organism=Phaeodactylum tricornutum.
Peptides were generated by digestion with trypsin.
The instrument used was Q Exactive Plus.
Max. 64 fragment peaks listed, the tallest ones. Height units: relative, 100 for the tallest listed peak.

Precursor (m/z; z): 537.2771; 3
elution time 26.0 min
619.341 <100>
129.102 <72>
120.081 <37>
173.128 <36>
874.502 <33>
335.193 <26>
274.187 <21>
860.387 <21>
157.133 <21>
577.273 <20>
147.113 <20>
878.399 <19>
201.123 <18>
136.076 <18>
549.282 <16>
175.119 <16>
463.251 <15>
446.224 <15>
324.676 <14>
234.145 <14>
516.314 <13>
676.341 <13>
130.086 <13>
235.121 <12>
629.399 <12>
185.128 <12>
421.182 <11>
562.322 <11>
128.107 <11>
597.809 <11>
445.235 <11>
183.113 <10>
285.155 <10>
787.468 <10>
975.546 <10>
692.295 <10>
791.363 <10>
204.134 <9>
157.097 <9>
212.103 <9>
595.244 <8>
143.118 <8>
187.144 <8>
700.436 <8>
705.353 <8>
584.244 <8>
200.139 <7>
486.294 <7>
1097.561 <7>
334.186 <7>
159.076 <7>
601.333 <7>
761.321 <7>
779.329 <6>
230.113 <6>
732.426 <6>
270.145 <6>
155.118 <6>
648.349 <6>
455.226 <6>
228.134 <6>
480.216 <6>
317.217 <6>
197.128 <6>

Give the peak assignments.
129.102 (y1-H2O), 130.086 (y1-NH3), 147.113 (y1), 197.128 (b2), 234.145 (y2), 285.155 (internal GVQ), 334.186 (b3), 335.193 (y3), 421.182 (internal PHAD), 446.224 (y4-NH3), 463.251 (y4), 549.282 (a6), 562.322 (y5), 577.273 (b6), 601.333 (y6-H2O), 619.341 (y6), 648.349 (a7), 676.341 (b7), 732.426 (y7), 791.363 (b8), 860.387 (b9-H2O), 878.399 (b9)

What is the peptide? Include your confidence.
VPHADGVDSIGVQTSK (confidence 0.99)

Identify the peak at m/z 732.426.
m/z 732.426 is due to y7, that is, the last 7 residues (IGVQTSK), charge 1+.

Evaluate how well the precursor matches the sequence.
The theoretical value, m/z 537.2775, yields a relative error of -0.8 ppm.

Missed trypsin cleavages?
Zero missed sites.

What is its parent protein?
Heat shock protein Hsp70 (HSP70F, B7GE61), residues 94 to 109.